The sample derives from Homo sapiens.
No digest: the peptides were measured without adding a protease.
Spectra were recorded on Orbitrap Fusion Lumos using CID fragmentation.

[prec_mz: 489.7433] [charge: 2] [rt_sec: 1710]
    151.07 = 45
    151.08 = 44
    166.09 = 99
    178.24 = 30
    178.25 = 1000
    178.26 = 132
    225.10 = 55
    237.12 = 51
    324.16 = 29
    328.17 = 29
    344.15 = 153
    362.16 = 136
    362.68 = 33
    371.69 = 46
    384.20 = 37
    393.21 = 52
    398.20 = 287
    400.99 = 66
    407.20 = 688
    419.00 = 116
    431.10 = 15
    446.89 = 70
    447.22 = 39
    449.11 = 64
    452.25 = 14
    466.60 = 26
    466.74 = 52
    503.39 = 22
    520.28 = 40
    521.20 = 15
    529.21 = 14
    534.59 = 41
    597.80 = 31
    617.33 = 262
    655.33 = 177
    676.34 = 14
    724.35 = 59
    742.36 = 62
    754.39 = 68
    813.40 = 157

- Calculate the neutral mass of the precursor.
  977.472 Da, obtained as 2 × (m/z − 1.00728).

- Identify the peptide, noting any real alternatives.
  SHHPPVSAF (0.99)

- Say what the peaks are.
  y1 (166.09), b2 (225.10), y2 (237.12), y3 (324.16), b6++ (328.17), b3-H2O (344.15), b3 (362.16), b7-H2O++ (362.68), b7++ (371.69), b8-H2O++ (398.20), b8++ (407.20), internal-PPVSA (452.25), y5 (520.28), y6 (617.33), b6 (655.33), b7-H2O (724.35), b7 (742.36), y7 (754.39), b8 (813.40)